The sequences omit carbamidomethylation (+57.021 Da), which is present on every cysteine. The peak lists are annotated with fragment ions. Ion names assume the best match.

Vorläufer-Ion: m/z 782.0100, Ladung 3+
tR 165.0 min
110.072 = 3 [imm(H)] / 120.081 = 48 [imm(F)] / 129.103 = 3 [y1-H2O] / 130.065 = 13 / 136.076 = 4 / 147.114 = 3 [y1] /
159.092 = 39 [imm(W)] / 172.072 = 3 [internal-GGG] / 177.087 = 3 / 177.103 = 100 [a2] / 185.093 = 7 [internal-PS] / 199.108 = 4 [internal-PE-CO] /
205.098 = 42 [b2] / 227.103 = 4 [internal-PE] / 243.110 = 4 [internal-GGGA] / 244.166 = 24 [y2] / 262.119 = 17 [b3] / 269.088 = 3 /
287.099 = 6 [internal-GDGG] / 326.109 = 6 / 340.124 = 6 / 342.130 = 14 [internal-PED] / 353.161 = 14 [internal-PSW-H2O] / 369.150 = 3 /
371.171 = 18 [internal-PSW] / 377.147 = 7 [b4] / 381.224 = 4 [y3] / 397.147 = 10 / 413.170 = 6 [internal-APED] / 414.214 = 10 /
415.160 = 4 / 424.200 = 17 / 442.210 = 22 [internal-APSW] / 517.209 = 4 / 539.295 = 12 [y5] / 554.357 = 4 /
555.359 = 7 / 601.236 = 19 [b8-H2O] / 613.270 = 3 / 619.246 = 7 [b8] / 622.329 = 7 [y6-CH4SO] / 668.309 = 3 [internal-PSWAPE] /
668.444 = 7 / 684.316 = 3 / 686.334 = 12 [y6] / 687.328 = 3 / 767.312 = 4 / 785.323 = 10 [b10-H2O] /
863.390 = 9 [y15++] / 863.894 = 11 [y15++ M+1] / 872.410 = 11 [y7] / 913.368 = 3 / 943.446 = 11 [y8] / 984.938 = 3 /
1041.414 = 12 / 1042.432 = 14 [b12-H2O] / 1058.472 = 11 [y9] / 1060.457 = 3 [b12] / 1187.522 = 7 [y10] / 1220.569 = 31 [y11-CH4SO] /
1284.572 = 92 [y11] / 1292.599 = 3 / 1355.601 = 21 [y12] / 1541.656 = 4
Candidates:
1. GFGDGGGAPSWAPEDAWM[+15.9949]GTHPK - very strong, 99%
PTMs: oxidation on M18 | Calculated monoisotopic mass: 2343.0015 Da | From protein: tRNA-splicing endonuclease subunit Sen15 (TSEN15, Q8WW01) | Protein positions: 23-45 | Neutral mass: 2343.008 Da | Order not fixed by the main ion series: G1-F2, G5-A8, P9-W11, G19-T20

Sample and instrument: Sample species: Homo sapiens. Conditions of this sample: strain: HEK293T; material: cells; method: Q Exactive, data-dependent MS/MS. The protein sample was treated with trypsin for digestion. The fragmentation method was HCD.